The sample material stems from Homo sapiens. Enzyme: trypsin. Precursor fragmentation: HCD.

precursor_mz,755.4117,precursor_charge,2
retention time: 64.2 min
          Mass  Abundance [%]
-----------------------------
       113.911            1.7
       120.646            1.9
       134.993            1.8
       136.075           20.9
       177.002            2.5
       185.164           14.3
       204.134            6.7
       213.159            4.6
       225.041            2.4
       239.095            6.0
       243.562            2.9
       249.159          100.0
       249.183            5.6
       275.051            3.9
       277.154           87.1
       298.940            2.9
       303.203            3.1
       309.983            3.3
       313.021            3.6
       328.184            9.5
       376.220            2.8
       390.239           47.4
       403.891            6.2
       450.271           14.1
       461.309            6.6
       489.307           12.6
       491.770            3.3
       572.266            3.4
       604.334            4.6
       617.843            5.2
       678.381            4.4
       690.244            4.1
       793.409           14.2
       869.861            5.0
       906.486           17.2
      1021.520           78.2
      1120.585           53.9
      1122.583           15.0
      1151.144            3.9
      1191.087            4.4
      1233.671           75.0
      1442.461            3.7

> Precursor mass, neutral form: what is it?
Evaluating 2 × (m/z − 1.00728) gives 1508.809 Da.

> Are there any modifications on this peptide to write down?
Modifications to report: none.

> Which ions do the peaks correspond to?
136.08 imm. Y; 185.16 internal LV-CO; 204.13 y2; 213.16 internal LV; 249.16 a2; 277.15 b2; 303.20 y3; 328.18 internal LVD; 390.24 b3; 450.27 y4; 461.31 a4; 489.31 b4; 604.33 b5; 678.38 y6; 793.41 y7; 906.49 y8; 1021.52 y9; 1120.59 y10; 1233.67 y11

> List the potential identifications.
YILVDIDDIFVGK (confidence 0.99)

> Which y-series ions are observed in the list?
y2, y3, y4, y6, y7, y8, y9, y10 and y11.